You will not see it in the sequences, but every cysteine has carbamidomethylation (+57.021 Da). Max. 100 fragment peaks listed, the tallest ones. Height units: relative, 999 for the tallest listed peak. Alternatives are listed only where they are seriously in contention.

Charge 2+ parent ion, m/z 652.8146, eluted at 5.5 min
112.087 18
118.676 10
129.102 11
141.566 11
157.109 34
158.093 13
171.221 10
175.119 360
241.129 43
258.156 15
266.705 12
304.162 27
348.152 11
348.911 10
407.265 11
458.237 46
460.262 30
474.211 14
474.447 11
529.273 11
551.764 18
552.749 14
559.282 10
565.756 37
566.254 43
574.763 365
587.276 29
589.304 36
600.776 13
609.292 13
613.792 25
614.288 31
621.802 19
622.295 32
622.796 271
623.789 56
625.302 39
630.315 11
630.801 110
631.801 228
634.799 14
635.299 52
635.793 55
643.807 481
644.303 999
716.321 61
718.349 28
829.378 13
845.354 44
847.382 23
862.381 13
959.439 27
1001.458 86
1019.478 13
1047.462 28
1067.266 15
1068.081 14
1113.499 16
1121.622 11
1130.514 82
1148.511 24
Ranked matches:
* TRAEEEERER [very high, 99%]
Molecular formula: C50H85N19O22
Intensity explained: 62%
Bonds covered: 7 of 9
Neutral mass: 1303.615 Da
Stretches of unproven order: T1-R2, A3-E4
Fragment assignments: precursor-NH3²⁺ at 644.303; precursor-H2O²⁺ at 643.807; y1 at 175.119; b8 at 1001.458; b9 at 1130.514; b6 at 716.321; b4 at 458.237; b7 at 845.354; b9²⁺ 13C at 566.254; b2-NH3 at 241.129; b9²⁺ at 565.756; y4 at 589.304; y1-H2O at 157.109; y3 at 460.262; b5 at 587.276; y8 at 1047.462; y5 at 718.349; y2 at 304.162; y6 at 847.382; imm(R-NH3) at 112.087; b9-NH3 at 1113.499; b2 at 258.156; y6-H2O at 829.378; y1-NH3 at 158.093; a5 at 559.282

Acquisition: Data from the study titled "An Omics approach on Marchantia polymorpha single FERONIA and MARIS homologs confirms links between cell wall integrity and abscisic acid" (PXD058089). Origin (species): Marchantia polymorpha. The protein sample was treated with trypsin for digestion. Recorded with HCD fragmentation (instrument: Q Exactive Plus).